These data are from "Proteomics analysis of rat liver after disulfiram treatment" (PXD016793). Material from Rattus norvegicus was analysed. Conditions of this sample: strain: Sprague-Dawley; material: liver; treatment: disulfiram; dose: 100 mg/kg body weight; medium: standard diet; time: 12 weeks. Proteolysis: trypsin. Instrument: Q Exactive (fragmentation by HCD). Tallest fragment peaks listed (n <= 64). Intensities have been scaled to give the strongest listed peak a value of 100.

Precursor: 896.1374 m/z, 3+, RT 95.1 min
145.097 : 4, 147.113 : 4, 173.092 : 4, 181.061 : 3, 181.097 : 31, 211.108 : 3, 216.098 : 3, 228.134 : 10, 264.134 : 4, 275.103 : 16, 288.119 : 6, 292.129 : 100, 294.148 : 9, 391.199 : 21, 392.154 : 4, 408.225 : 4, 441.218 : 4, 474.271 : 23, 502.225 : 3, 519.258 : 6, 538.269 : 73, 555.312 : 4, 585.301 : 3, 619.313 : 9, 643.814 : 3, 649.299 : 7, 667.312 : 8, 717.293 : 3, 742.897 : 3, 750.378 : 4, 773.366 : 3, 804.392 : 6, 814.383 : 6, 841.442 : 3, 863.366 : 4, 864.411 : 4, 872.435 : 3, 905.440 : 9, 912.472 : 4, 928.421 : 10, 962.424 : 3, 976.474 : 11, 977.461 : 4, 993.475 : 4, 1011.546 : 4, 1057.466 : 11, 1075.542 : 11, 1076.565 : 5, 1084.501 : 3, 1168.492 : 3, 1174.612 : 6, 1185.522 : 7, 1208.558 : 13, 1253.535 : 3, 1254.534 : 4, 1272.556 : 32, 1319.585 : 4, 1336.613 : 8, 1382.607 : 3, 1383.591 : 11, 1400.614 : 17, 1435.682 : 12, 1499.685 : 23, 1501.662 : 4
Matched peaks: 147.113: y1 +K, 619.313: y5, 804.392: y7 +GQ, 905.440: y8 +T, 976.474: y9 +A, 1075.542: y10 +V, 1174.612: y11 +V, 173.092: b2 +TA, 288.119: b3 +D, 773.366: b7, 872.435: b8 +V, 643.814: b12 2+, 555.312: y5-CH4SO, 841.442: y8-CH4SO, 912.472: y9-CH4SO, 1011.546: y10-CH4SO, 145.097: a2
Potential peptides:
  TADLDKEVNKGDILVVATGQPEM[Oxidation]VK (0.99)
Modifications: oxidation on M23; Monoisotopic mass: 2685.3895 Da; Precursor error: +0.3 ppm; Backbone bonds with an ion: 12 of 24; From protein: C-1-tetrahydrofolate synthase, cytoplasmic (Mthfd1, P27653); Organism: Rattus norvegicus; Observed mass: 2685.390 Da
Probably co-isolated: YQVQSQENFEPFM[Oxidation]K/2 at m/z 895.91, with 292.129: b2, 294.148: y2, 391.199: b3, 441.218: y3, 519.258: b4, 538.269: y4, 667.312: y5, 814.383: y6, 928.421: y7, 1057.466: y8, 1185.522: y9, 1253.535: b10, 1272.556: y10, 1400.614: y11, 1499.685: y12